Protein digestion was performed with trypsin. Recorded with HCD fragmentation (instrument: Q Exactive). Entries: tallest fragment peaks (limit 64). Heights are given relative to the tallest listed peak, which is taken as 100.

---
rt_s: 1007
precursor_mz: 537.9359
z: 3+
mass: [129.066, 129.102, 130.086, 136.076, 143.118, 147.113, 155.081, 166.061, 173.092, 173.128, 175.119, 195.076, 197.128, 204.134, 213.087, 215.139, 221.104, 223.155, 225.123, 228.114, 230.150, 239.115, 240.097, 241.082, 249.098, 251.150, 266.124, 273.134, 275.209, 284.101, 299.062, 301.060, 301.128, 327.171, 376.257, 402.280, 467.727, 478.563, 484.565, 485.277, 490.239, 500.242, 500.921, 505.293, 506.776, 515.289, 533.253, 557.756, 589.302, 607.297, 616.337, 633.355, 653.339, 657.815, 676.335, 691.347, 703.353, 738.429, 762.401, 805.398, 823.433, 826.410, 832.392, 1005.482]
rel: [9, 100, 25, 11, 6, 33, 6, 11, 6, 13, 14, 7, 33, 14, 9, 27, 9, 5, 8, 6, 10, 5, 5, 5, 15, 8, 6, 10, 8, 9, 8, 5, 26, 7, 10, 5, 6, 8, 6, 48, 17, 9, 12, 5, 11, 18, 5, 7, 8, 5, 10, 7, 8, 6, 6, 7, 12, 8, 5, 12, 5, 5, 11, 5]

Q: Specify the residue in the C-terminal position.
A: K, lysine.

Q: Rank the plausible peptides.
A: EIQHVNEEQETKK (99%)

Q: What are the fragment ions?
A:
mz,ion
147.11,y1
275.21,y2
376.26,y3
505.29,y4
633.36,y5
762.40,y6
1005.48,y8
129.10,y1-H2O
130.09,y1-NH3
616.34,y5-NH3
676.34,y11-H2O++
225.12,b2-H2O
490.24,b4-H2O
589.30,b5-H2O
703.35,b6-H2O
832.39,b7-H2O
215.14,a2

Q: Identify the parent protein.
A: Rho GTPase-activating protein 29 (ARHGAP29, Q52LW3), residues 769 to 781.